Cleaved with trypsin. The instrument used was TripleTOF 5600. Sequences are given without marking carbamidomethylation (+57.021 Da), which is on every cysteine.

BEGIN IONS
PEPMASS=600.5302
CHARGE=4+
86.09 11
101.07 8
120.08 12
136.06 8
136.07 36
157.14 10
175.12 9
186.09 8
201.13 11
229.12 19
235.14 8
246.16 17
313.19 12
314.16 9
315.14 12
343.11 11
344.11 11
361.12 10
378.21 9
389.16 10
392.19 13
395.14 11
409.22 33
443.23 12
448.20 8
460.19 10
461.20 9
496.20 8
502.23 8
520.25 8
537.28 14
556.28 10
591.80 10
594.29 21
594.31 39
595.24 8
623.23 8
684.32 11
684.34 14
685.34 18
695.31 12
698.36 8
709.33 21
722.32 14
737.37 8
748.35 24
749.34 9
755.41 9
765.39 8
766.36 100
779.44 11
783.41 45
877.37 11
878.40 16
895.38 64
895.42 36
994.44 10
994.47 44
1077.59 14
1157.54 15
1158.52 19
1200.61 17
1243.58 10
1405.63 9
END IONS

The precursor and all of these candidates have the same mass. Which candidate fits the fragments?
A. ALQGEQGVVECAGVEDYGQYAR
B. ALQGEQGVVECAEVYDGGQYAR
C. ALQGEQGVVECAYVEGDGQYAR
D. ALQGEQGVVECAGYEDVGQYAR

C, ALQGEQGVVECAYVEGDGQYAR. Matches (b and y ions) = 9 for A, 10 for B, 15 for C and 9 for D.

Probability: 99%
Assigned peaks:
766.36	y(7)+
895.38	y(8)+
783.41	b(8)+
994.47	y(9)+
136.07	imm(Y)
409.22	y(3)+
748.35	y(7)-H2O+
709.33	y(6)+
594.29	y(5)+
246.16	y(2)+
878.40	y(16)-NH3++
1157.54	y(10)+
537.28	y(4)+
392.19	y(3)-NH3+
313.19	b(3)+
877.37	y(8)-H2O+
86.09	imm(L/I)
343.11	int(ECA-H2O)
684.32	b(7)+
361.12	int(ECA)
157.14	a(2)+
460.19	int(VECA)
1405.63	b(13)+
175.12	y(1)+
755.41	a(8)+
765.39	b(8)-H2O+
101.07	imm(Q)
448.20	y(8)++
520.25	y(4)-NH3+